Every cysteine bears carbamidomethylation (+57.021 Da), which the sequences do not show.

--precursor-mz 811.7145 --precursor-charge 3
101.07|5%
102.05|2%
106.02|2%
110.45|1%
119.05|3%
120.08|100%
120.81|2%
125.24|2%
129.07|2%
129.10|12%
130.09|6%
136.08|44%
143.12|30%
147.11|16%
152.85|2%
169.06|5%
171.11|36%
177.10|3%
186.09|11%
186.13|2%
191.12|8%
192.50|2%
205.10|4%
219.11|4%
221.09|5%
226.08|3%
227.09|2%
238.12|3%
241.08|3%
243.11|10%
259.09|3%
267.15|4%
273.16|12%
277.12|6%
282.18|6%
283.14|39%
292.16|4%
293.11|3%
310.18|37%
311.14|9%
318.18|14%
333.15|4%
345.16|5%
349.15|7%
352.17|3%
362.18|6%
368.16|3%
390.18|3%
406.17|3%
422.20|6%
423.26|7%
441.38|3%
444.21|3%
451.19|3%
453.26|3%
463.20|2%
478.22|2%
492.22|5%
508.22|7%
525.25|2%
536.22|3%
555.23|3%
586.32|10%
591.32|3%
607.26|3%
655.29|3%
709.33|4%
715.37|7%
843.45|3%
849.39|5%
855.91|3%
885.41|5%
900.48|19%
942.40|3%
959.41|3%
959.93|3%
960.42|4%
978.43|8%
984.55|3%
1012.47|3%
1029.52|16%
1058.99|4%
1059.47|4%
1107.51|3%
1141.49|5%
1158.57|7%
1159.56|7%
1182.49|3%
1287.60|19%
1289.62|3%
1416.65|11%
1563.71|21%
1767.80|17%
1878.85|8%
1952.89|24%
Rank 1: VAFYGQGFFEEEEGKEYIYK
Confidence: 99%
Formula: C116H157N23O35
Monoisotopic mass: 2432.1212 Da
Mass error: +0.2 ppm
Intensity explained: 77%
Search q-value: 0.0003
Order not shown by the fragments: V1-A2, G5-Q6, G7-F8
What each peak is: 120.08 -> immonium F | 136.08 -> immonium Y | 283.14 -> internal-FY-CO | 310.18 -> y2 | 171.11 -> b2 | 143.12 -> a2 | 1952.89 -> y16 | 1563.71 -> y12 | 1287.60 -> y10 | 900.48 -> y7 | 1767.80 -> y14 | 147.11 -> y1 | 1029.52 -> y8 | 318.18 -> b3 | 129.10 -> y1-H2O | 186.09 -> internal-GQ | 1416.65 -> y11 | 243.11 -> internal-GQG | 586.32 -> y4 | 311.14 -> internal-FY | 191.12 -> internal-AF-CO | 1878.85 -> y15-NH3 | 715.37 -> y5 | 423.26 -> y3 | 1158.57 -> y9 | 349.15 -> internal-YGQ | 130.09 -> y1-NH3 | 277.12 -> internal-FE | 101.07 -> immonium Q | 221.09 -> internal-YG | 205.10 -> internal-GF | 333.15 -> internal-QGF | 292.16 -> y2-H2O | 219.11 -> internal-AF | 177.10 -> internal-GF-CO | 352.17 -> internal-GFF | 843.45 -> y6 | 259.09 -> internal-EE | 293.11 -> internal-EY | 241.08 -> internal-EE-H2O | 390.18 -> internal-GQGF | 444.21 -> internal-EEGK | 368.16 -> internal-FYG | 102.05 -> immonium E | 186.13 -> internal-GK

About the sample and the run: The sample was digested using trypsin. Mass spectrometer: Orbitrap Fusion Lumos.